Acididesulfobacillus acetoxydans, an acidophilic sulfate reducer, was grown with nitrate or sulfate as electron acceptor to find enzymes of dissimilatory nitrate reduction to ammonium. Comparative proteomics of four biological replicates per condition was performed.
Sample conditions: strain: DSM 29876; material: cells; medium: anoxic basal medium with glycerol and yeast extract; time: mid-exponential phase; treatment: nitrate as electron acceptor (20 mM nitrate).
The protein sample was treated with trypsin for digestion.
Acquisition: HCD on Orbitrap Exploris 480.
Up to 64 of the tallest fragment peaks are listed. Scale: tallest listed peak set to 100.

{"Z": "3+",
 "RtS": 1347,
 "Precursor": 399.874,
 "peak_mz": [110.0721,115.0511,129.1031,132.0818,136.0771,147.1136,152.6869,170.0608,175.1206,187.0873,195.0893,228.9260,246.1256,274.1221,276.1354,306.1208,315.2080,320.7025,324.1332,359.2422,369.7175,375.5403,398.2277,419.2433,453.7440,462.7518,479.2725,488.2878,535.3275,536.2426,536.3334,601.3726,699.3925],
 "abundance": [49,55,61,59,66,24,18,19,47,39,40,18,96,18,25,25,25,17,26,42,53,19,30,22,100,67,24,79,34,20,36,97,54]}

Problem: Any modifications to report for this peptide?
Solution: The answer is no.

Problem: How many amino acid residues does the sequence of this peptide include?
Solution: It has 10 residues.

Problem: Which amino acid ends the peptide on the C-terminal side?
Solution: R, arginine.

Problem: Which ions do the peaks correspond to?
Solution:
ion	m/z
y1	175.1206
y3	359.2422
y4	488.2878
y5	601.3726
y6^2	369.7175
y7^2	398.2277
y8^2	462.7518
b2	274.1221
y8-18^2	453.7440
a2	246.1256
internal GH	195.0893
internal EGH-18	306.1208
internal EGH	324.1332
imm(H)	110.0721

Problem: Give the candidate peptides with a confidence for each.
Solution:
1. SWEGHLEALR (99%)

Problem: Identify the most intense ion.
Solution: The peak at m/z 453.7440 belongs to y8-18^2, i.e. the last 8 residues (EGHLEALR), charge 2+ after loss of water.

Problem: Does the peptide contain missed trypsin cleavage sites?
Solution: Missed cleavages: none.

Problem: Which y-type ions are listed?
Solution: y1, y3, y4, y5, y6, y7 and y8.